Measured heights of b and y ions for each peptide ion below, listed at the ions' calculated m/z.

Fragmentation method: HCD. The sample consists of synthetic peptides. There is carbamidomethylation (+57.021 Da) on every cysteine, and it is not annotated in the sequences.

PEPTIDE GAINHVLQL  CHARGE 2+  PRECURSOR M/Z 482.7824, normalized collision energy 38
129.066 23 b2
132.102 74 y1
242.150 77 b3
260.160 8 y2
493.252 64 b5
592.320 100 b6
705.404 36 b7

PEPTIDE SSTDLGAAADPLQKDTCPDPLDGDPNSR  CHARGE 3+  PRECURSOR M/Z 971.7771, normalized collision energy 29
175.071 9 b2
175.119 9 y1
391.146 22 b4
473.247 100 y4
485.733 22 y9^2+
561.251 8 b6
591.773 14 y11^2+
645.295 58 y6
760.322 36 y7
843.873 11 y15^2+
970.459 93 y9
1012.971 53 y18^2+
1070.484 23 y19^2+
1106.003 23 y20^2+
1141.521 28 y21^2+
1182.539 42 y11
1205.551 32 y23^2+
1342.569 12 y12

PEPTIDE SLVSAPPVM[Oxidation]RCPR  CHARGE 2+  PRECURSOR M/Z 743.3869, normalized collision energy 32
175.119 26 y1
201.123 100 b2
272.172 35 y2
300.192 35 b3
458.261 30 b5
514.760 44 y8^2+
1028.513 51 y8

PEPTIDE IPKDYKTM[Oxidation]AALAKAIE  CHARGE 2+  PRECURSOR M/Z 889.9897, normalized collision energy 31
148.060 29 y1
211.144 44 b2
261.145 25 y2
339.239 23 b3
454.266 44 b4
460.277 63 y4
568.294 29 b10^2+
624.836 23 b11^2+
660.355 17 b12^2+
724.403 31 b13^2+
745.424 22 b6
759.921 100 b14^2+
816.463 32 b15^2+

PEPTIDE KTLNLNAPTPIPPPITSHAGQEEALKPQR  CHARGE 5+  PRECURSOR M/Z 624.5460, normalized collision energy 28
175.119 4 y1
200.619 1 y3^2+
264.666 1 y4^2+
303.178 3 y2
342.706 1 b6^2+
356.727 2 y6^2+
378.224 4 b7^2+
400.230 12 y3
421.248 2 y7^2+
457.277 1 b4
485.769 1 y8^2+
517.934 1 y14^3+
528.325 5 y4
549.799 1 y9^2+
570.361 2 b5
578.309 4 y10^2+
587.980 14 y16^3+
613.828 5 y11^2+
620.331 49 y17^3+
641.409 3 y5
652.681 100 y18^3+
682.357 4 y12^2+
684.404 4 b6
712.446 3 y6
725.873 3 y13^2+
755.441 21 b7
776.397 6 y14^2+
832.939 2 y15^2+
841.489 2 y7
881.466 21 y16^2+
929.992 12 y17^2+
953.541 10 b9
970.532 2 y8
978.518 14 y18^2+
1035.061 1 y19^2+
1155.612 1 y10
1163.678 1 b11

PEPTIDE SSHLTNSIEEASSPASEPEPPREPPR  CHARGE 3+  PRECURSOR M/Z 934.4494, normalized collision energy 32
175.119 11 y1
312.130 100 b3
369.224 60 y3
424.741 40 y7^2+
425.214 37 b4
526.262 21 b5
537.788 17 y9^2+
640.305 10 b6
727.337 17 b7
729.870 17 y13^2+
773.386 9 y14^2+
816.902 16 y15^2+
848.474 26 y7
852.421 32 y16^2+
916.942 16 y17^2+
981.464 41 y18^2+
1038.006 24 y19^2+
1081.522 31 y20^2+
1138.543 42 y21^2+
1189.067 78 y22^2+
1245.609 40 y23^2+

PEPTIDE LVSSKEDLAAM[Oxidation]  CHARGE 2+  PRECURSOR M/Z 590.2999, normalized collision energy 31
166.053 100 y1
213.160 35 b2
237.090 61 y2
300.192 3 b3
308.127 12 y3
380.198 2 b7^2+
421.212 4 y4
515.319 1 b5
665.281 1 y6
759.388 7 b7
793.376 5 y7
872.472 9 b8
880.408 7 y8
943.509 19 b9
967.440 90 y9
1014.547 14 b10
1066.509 6 y10

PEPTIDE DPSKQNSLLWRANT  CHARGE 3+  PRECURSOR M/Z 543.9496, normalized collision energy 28
120.066 12 y1
213.087 8 b2
234.108 2 y2
300.119 3 b3
305.146 1 y3
324.167 4 y5^2+
335.661 3 b6^2+
379.177 38 b7^2+
380.709 18 y6^2+
428.214 3 b4
435.719 16 b8^2+
437.251 2 y7^2+
461.247 18 y4
492.261 5 b9^2+
556.273 3 b5
647.326 100 y5
663.352 3 b11^2+
665.865 2 y11^2+
670.315 5 b6
698.870 7 b12^2+
709.381 11 y12^2+
755.892 7 b13^2+
757.348 31 b7
757.907 1 y13^2+
760.410 92 y6
870.432 20 b8
873.494 11 y7
960.526 1 y8
983.516 3 b9

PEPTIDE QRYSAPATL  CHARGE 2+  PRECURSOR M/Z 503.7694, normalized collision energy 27
132.102 21 y1
233.150 52 y2
285.167 3 b2
303.653 2 b5^2+
352.180 20 b6^2+
387.698 12 b7^2+
401.239 17 y4
438.222 20 b8^2+
535.262 5 b4
606.299 97 b5
703.352 1 b6
774.389 100 b7
875.437 33 b8

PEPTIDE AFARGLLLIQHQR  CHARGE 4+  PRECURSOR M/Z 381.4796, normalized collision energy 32
175.119 53 y1
219.113 5 b2
220.622 13 y3^2+
303.178 29 y2
341.193 6 y5^2+
397.735 6 y6^2+
411.923 7 y10^3+
435.602 5 y11^3+
440.236 77 y3
568.295 100 y4
616.357 4 b6
617.381 31 y10^2+
681.379 49 y5
794.463 16 y6

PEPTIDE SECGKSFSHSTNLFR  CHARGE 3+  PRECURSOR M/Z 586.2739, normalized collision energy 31
175.119 39 y1
217.082 52 b2
322.187 13 y2
377.113 10 b3
437.730 18 y7^2+
481.246 10 y8^2+
510.714 12 b9^2+
549.314 22 y4
598.296 30 y10^2+
650.362 40 y5
662.344 21 y11^2+
690.855 45 y12^2+
737.394 100 y6
770.870 82 y13^2+
874.453 16 y7
961.485 12 y8
1195.585 10 y10

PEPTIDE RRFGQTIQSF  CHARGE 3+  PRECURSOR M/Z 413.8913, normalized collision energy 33
157.108 1 b2^2+
166.086 100 y1
253.118 35 y2
259.153 3 b4^2+
313.210 2 b2
323.183 12 b5^2+
373.706 95 b6^2+
430.248 59 b7^2+
494.278 83 b8^2+
517.299 4 b4
537.794 13 b9^2+
746.406 4 b6
859.490 9 b7

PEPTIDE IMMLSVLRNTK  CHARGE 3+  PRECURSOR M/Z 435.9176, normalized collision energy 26
147.113 2 y1
245.132 13 b2
248.160 1 y2
316.198 1 y5^2+
362.203 1 y3
365.732 1 y6^2+
376.172 2 b3
409.248 8 y7^2+
465.790 19 y8^2+
518.305 2 y4
531.310 100 y9^2+
596.831 76 y10^2+
631.389 5 y5
730.457 3 y6
817.489 17 y7
930.573 6 y8
1061.614 1 y9

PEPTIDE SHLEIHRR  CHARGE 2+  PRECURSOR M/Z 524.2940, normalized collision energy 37
175.119 57 y1
225.098 100 b2
338.182 26 b3
412.248 5 y6^2+
467.225 21 b4
480.778 5 y7^2+
710.406 6 y5
823.490 6 y6
873.469 5 b7